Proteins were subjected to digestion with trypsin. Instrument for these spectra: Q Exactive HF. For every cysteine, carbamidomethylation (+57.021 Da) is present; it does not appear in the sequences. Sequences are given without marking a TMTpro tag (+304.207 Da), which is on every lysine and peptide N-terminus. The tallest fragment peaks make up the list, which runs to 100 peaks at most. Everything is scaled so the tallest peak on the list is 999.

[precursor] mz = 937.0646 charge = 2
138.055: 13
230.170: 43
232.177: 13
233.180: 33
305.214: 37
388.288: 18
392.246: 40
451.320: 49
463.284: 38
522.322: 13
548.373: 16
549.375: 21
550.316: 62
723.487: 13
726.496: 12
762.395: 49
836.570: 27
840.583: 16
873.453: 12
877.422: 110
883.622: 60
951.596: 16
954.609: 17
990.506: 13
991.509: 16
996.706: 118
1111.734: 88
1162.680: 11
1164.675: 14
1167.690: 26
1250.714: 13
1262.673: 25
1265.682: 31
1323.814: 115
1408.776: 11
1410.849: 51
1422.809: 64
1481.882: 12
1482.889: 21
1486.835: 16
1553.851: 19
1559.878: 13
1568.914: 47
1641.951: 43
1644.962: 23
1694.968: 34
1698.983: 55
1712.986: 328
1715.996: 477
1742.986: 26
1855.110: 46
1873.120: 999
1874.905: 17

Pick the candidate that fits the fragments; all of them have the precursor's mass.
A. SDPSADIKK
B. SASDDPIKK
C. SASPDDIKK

C
b and y ions matched: 10 for A, 12 for B and 14 for C.

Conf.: 99%
Fragment ions: 451.320 -> y1 | 883.622 -> y2 | 996.706 -> y3 | 1111.734 -> y4 | 1323.814 -> y6 | 1410.849 -> y7 | 1481.882 -> y8 | 392.246 -> b1 | 463.284 -> b2 | 550.316 -> b3 | 762.395 -> b5 | 877.422 -> b6 | 990.506 -> b7 | 1422.809 -> b8 | 522.322 -> a3 | 1873.120 -> p | 305.214 -> cleaved tag | 991.509 -> b7 M+1